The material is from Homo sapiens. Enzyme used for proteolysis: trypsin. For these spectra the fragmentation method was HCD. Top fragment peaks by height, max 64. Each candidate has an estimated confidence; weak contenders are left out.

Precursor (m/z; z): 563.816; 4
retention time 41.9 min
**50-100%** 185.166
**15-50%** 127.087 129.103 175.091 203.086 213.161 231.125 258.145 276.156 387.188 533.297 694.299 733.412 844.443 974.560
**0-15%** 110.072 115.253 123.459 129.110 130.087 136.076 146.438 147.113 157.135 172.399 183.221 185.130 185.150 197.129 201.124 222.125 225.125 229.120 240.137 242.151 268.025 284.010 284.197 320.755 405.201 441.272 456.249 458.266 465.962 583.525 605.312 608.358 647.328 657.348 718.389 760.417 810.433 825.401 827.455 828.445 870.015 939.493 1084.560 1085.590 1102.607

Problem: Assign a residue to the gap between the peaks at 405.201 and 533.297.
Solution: Taking the difference yields 128.096, in agreement with lysine (K), residue mass 128.095.

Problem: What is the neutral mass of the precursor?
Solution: 2251.235 Da, where the mass equals 4 times (m/z − 1.00728).

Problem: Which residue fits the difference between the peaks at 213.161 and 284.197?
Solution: The separation is 71.036, consistent with alanine (A) at residue mass 71.037.

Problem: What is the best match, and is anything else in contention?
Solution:
  VLAMEDKHIIQLQSIKEEK: 99%

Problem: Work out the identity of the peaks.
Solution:
- 110.072: immonium H
- 129.103: y_1-H2O
- 130.087: y_1-NH3
- 147.113: y_1
- 157.135: internal-LA-CO
- 175.091: internal-AM-CO
- 185.130: internal-LA
- 185.166: a_2
- 201.124: internal-SI
- 203.086: internal-AM
- 213.161: b_2
- 242.151: internal-IQ
- 258.145: y_2-H2O
- 276.156: y_2
- 284.197: b_3
- 387.188: y_3-H2O
- 405.201: y_3
- 458.266: internal-SIKE
- 533.297: y_4
- 608.358: y_10++
- 718.389: y_18+++
- 733.412: y_6
- 760.417: b_13++
- 844.443: y_7-NH3
- 974.560: y_8
- 1085.590: y_9-NH3
- 1102.607: y_9